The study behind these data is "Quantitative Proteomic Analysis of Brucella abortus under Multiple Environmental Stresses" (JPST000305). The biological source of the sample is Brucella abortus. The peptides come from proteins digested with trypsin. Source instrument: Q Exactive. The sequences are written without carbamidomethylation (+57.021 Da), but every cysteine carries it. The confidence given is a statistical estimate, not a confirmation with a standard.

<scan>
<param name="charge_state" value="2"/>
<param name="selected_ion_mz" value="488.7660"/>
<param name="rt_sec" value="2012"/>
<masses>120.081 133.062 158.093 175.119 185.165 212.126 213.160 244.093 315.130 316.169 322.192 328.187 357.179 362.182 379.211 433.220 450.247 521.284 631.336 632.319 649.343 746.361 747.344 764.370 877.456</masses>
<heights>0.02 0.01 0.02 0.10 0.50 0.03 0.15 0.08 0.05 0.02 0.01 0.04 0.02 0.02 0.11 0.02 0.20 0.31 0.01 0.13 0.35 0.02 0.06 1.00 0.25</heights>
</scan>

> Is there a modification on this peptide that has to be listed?
The answer is no.

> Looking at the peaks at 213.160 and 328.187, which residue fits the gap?
Here the gap is 115.027, a match for aspartate (D) with its residue mass of 115.027.

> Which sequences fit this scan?
  VLDQAAGFR, very high, 99%

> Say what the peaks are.
120.081 imm F, 158.093 y1-17, 175.119 y1, 185.165 a2, 213.160 b2, 244.093 int DQ, 315.130 int DQA, 322.192 y2, 328.187 b3, 357.179 int LDQ, 362.182 y3-17, 379.211 y3, 433.220 y4-17, 450.247 y4, 521.284 y5, 632.319 y6-17, 649.343 y6, 746.361 y7-18, 747.344 y7-17, 764.370 y7, 877.456 y8

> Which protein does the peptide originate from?
Large ribosomal subunit protein bL20 (rplT, Q57AE2), residues 17 to 25.

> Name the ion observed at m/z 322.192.
m/z 322.192 corresponds to y2, i.e. the last 2 residues (FR), charge 1+.